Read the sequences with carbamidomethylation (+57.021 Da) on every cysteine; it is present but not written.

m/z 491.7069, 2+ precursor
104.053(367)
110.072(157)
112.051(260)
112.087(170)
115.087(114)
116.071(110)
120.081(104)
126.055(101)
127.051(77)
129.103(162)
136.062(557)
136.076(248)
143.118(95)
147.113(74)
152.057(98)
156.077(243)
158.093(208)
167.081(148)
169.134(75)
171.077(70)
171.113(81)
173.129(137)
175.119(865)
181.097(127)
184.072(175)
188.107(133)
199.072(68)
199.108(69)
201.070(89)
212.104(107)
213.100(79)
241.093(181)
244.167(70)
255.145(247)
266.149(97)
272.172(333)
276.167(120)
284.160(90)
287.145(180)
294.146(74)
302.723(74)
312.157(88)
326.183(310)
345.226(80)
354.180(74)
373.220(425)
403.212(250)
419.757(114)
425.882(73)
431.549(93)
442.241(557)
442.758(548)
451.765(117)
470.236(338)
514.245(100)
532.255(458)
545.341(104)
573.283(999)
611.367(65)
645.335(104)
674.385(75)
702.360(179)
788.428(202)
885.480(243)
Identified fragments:
- imm M, 104.05
- imm R-NH3, 112.09
- y1-NH3+, 158.09
- a2+, 171.08
- y1+, 175.12
- b2+, 199.07
- y2+, 276.17
- a3+, 284.16
- y5-H3PO4++, 287.15
- b3-H2O+, 294.15
- b3+, 312.16
- y3+, 373.22
- y4-H3PO4+, 442.24
- y5-H3PO4+, 573.28
Matches:
#1 (pyro)-QSIMS(ph)PTR, 0.99
Formula: C37H64N11O16PS
Calculated mass: 981.3991 Da
Mass error: +0.2 ppm
Share of listed intensity explained: 34%
Bond coverage: 5 of 7
From protein: Erythromycin esterase (NCU00222, U9W362)
Organism: Neurospora crassa

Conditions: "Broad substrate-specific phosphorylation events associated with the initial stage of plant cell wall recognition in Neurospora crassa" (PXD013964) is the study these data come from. Origin (species): Neurospora crassa. Experimental condition: strain: FGSC 2489; genotype: wild type; medium: Vogel's salts, pre-grown on 2% sucrose; treatment: D-xylose; dose: 2 mM; time: 2 minute; extract: IMAC phosphopeptide enrichment. Cleaved with trypsin. Measured on Q Exactive.